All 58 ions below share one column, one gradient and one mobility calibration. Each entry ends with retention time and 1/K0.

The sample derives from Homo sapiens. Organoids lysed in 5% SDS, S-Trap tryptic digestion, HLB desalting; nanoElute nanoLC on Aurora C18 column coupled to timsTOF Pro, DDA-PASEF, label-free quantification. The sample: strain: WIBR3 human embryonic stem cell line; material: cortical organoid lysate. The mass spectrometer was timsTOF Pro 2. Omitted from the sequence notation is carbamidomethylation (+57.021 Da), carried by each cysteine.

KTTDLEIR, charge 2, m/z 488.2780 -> 1/K0 0.825, RT 12.1 min
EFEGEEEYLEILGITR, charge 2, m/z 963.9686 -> 1/K0 1.089, RT 84.5 min
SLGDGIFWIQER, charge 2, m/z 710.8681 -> 1/K0 0.954, RT 68.9 min
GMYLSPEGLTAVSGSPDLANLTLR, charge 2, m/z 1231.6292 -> 1/K0 1.275, RT 81.7 min
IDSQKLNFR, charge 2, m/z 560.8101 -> 1/K0 0.862, RT 20.8 min
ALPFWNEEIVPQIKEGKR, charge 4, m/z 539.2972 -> 1/K0 0.797, RT 61.9 min
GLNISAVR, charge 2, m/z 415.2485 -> 1/K0 0.749, RT 27.7 min
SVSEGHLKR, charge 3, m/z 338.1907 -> 1/K0 0.653, RT 1.2 min
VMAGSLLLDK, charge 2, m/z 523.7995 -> 1/K0 0.847, RT 45.3 min
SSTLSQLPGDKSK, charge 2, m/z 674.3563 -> 1/K0 0.929, RT 14.9 min
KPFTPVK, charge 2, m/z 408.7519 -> 1/K0 0.725, RT 7.2 min
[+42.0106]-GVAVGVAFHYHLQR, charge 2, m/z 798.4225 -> 1/K0 0.981, RT 27.8 min
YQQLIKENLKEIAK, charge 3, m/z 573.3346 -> 1/K0 0.832, RT 40.0 min
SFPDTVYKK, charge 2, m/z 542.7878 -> 1/K0 0.852, RT 19.3 min
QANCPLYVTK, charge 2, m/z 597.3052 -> 1/K0 0.877, RT 22.1 min
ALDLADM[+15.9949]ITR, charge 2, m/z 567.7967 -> 1/K0 0.862, RT 53.0 min
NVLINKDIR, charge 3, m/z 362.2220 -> 1/K0 0.713, RT 20.5 min
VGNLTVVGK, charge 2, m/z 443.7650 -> 1/K0 0.747, RT 22.3 min
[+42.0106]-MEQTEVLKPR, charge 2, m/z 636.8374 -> 1/K0 0.932, RT 37.1 min
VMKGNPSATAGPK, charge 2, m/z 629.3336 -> 1/K0 0.916, RT 4.1 min
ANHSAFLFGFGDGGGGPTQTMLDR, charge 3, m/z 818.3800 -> 1/K0 0.898, RT 69.6 min
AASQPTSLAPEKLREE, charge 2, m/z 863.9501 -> 1/K0 1.058, RT 28.7 min
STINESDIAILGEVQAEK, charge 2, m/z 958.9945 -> 1/K0 1.101, RT 61.1 min
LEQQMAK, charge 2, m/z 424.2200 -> 1/K0 0.759, RT 4.9 min
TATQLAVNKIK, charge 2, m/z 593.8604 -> 1/K0 0.905, RT 17.3 min
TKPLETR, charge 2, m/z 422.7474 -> 1/K0 0.746, RT 0.8 min
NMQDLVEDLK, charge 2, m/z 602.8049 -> 1/K0 0.907, RT 54.3 min
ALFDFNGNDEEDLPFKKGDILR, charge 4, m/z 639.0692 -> 1/K0 0.855, RT 69.7 min
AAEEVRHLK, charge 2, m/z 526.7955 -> 1/K0 0.847, RT 4.0 min
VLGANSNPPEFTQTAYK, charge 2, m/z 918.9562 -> 1/K0 1.061, RT 43.8 min
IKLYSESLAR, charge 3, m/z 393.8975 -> 1/K0 0.748, RT 29.8 min
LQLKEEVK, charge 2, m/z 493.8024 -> 1/K0 0.816, RT 14.0 min
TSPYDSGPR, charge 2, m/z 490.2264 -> 1/K0 0.804, RT 9.3 min
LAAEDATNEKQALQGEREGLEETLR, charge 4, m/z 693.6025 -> 1/K0 0.879, RT 45.8 min
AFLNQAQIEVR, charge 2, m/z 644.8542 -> 1/K0 0.909, RT 45.6 min
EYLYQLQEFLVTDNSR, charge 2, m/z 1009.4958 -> 1/K0 1.128, RT 76.8 min
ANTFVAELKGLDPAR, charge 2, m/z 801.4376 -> 1/K0 1.090, RT 55.6 min
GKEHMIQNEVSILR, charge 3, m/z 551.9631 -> 1/K0 0.778, RT 45.1 min
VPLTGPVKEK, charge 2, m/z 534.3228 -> 1/K0 0.850, RT 14.2 min
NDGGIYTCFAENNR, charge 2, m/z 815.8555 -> 1/K0 0.994, RT 39.5 min
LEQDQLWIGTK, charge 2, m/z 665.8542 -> 1/K0 0.920, RT 47.4 min
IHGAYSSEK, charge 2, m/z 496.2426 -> 1/K0 0.775, RT 2.0 min
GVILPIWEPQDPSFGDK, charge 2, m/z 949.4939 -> 1/K0 1.078, RT 76.4 min
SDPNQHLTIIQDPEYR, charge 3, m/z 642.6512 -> 1/K0 0.835, RT 41.3 min
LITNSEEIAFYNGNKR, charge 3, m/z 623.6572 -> 1/K0 0.884, RT 41.3 min
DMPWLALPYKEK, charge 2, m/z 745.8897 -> 1/K0 1.002, RT 62.8 min
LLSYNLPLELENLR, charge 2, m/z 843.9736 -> 1/K0 1.028, RT 78.3 min
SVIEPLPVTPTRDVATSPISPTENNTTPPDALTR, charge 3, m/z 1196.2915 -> 1/K0 1.115, RT 63.1 min
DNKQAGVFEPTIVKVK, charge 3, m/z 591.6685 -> 1/K0 0.863, RT 39.7 min
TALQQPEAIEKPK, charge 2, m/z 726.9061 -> 1/K0 0.982, RT 21.1 min
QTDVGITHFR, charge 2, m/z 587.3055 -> 1/K0 0.894, RT 23.4 min
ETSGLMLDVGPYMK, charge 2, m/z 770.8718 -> 1/K0 0.976, RT 62.4 min
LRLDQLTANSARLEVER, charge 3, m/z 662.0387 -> 1/K0 0.925, RT 49.9 min
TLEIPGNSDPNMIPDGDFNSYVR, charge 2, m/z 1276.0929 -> 1/K0 1.233, RT 68.9 min
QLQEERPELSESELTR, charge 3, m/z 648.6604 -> 1/K0 0.829, RT 35.8 min
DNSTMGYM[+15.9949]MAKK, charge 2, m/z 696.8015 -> 1/K0 0.980, RT 14.6 min
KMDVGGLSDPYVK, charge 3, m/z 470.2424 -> 1/K0 0.750, RT 39.1 min
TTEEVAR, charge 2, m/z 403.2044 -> 1/K0 0.705, RT 2.0 min